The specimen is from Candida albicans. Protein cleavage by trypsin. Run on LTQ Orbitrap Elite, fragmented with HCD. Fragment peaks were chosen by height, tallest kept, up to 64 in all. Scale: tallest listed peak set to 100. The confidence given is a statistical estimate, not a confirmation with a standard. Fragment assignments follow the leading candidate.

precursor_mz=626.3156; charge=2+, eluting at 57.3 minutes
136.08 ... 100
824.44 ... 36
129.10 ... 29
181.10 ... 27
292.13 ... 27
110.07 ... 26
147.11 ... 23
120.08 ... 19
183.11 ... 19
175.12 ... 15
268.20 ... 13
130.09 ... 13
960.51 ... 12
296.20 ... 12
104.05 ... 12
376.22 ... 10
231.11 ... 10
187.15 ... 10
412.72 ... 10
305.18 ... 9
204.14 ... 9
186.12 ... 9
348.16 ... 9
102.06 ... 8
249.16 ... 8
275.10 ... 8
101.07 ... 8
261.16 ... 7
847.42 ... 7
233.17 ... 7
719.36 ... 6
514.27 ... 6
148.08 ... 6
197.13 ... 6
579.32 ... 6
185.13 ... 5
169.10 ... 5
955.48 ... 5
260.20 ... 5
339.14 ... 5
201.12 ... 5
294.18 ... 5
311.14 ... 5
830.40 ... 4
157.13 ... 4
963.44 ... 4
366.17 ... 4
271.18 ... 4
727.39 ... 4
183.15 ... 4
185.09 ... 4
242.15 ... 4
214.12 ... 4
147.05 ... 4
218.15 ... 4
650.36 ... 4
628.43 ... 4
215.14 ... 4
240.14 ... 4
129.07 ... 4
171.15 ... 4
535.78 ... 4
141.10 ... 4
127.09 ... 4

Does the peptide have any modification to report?
Nope.

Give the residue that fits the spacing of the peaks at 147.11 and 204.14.
Measured gap 57.03 versus residue mass 57.02: a match to glycine (G).

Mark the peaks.
147.11 = y1 +K | 204.14 = y2 +G | 305.18 = y3 +T | 376.22 = y4 +A | 719.36 = y7 +DDI | 847.42 = y8 +Q | 960.51 = y9 +I | 292.13 = b2 +YQ | 129.10 = y1-H2O | 130.09 = y1-NH3 | 186.12 = y2-H2O | 830.40 = y8-NH3 | 535.78 = y10-H2O++ | 275.10 = b2-NH3 | 101.07 = immonium Q | 136.08 = immonium Y

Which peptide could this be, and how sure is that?
YQIQDDIATGK (prob. 0.99)